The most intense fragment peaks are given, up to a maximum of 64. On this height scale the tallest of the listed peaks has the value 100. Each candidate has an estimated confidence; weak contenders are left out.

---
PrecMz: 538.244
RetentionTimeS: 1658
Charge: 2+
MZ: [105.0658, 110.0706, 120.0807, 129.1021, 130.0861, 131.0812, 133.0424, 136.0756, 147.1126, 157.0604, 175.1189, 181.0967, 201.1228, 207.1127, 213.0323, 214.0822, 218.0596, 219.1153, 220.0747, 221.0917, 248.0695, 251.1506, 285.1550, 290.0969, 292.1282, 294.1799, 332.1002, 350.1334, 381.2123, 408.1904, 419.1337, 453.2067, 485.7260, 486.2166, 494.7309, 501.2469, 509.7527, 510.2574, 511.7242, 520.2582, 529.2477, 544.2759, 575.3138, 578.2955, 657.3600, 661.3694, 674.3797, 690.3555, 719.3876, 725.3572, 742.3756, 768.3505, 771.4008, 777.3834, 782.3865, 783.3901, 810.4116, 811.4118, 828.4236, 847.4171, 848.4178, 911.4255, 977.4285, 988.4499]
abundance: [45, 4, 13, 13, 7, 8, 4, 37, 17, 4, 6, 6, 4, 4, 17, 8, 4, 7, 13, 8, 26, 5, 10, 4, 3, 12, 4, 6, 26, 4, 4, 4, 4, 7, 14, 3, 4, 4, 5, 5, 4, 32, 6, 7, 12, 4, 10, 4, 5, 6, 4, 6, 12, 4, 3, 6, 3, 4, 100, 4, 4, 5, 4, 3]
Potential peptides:
1. SC[+57.0215]GNIYSFK 90%
Elemental formula: C47H70N12O15S
Monoisotopic mass: 1074.4804 Da
Matched intensity: 60%
Bond coverage: 8 of 8
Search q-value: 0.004
Specificity: one end was not made by the enzyme
Order taken from the database: none
Interpreted peaks: imm. F 120.08, y1-H2O 129.10, y1-NH3 130.09, imm. C(cam) 133.04, imm. Y 136.08, y1 147.11, int C[+57.0215]G 218.06, a2 220.07, b2 248.07, int GNI 285.16, y2 294.18, int C[+57.0215]GN 332.10, y3 381.21, b4 419.13, y8-H2O^2 485.73, y8-NH3^2 486.22, y8^2 494.73, y4 544.28, y5 657.36, y6 771.40, y7-H2O 810.41, y7 828.42, y8 988.45

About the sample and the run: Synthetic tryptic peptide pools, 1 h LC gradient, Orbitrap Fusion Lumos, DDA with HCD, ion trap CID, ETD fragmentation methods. Sample details: run type: standard; material: synthetic tryptic peptide pool. Peptides were fragmented with HCD. The peptides are synthetic standards.